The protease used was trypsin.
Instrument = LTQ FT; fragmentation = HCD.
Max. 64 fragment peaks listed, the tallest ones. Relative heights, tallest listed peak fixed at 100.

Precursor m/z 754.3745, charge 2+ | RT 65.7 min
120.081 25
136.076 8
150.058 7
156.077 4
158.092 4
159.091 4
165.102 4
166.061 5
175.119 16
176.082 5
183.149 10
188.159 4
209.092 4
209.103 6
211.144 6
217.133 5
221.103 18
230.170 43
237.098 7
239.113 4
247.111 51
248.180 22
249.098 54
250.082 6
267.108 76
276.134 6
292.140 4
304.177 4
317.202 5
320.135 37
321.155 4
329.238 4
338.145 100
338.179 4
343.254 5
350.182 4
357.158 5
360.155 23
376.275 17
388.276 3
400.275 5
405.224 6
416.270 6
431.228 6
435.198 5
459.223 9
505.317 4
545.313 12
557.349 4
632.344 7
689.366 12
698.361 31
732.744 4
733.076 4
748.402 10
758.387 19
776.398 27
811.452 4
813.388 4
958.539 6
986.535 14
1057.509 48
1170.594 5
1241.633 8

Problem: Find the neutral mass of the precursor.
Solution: Neutral mass: 1506.734 Da; formula: (m/z − 1.00728) × 2.

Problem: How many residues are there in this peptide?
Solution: It contains 12 residues.

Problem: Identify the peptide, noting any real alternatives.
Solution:
* EHAIPFDVFNYR: fairly high

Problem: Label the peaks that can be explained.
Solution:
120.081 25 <Imm-F>
136.076 8 <Imm-Y>
150.058 7 <?>
156.077 4 <?>
158.092 4 <y1-NH3>
159.091 4 <?>
165.102 4 <?>
166.061 5 <?>
175.119 16 <y1>
176.082 5 <?>
183.149 10 <int(IP-CO)>
188.159 4 <?>
209.092 4 <?>
209.103 6 <int(HA)>
211.144 6 <int(IP)>
217.133 5 <?>
221.103 18 <?>
230.170 43 <?>
237.098 7 <?>
239.113 4 <a2>
247.111 51 <?>
248.180 22 <?>
249.098 54 <b2-H2O>
250.082 6 <?>
267.108 76 <b2>
276.134 6 <?>
292.140 4 <?>
304.177 4 <?>
317.202 5 <?>
320.135 37 <b3-H2O>
321.155 4 <y2-NH3>
329.238 4 <?>
338.145 100 <b3>
338.179 4 <y2>
343.254 5 <?>
350.182 4 <?>
357.158 5 <?>
360.155 23 <int(PFD)>
376.275 17 <?>
388.276 3 <?>
400.275 5 <?>
405.224 6 <?>
416.270 6 <?>
431.228 6 <?>
435.198 5 <y3-NH3>
459.223 9 <int(PFDV)>
505.317 4 <?>
545.313 12 <?>
557.349 4 <?>
632.344 7 <?>
689.366 12 <?>
698.361 31 <y5>
732.744 4 <?>
733.076 4 <?>
748.402 10 <?>
758.387 19 <?>
776.398 27 <?>
811.452 4 <?>
813.388 4 <y6>
958.539 6 <?>
986.535 14 <?>
1057.509 48 <y8>
1170.594 5 <y9>
1241.633 8 <y10>

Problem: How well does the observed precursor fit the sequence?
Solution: m/z calculated: 754.3701. Resulting error: +5.9 ppm.

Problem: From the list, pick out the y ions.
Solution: y1, y2, y5, y6, y8, y9 and y10.

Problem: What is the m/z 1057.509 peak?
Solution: m/z 1057.509 is due to y8, that is, the last 8 residues (PFDVFNYR), charge 1+.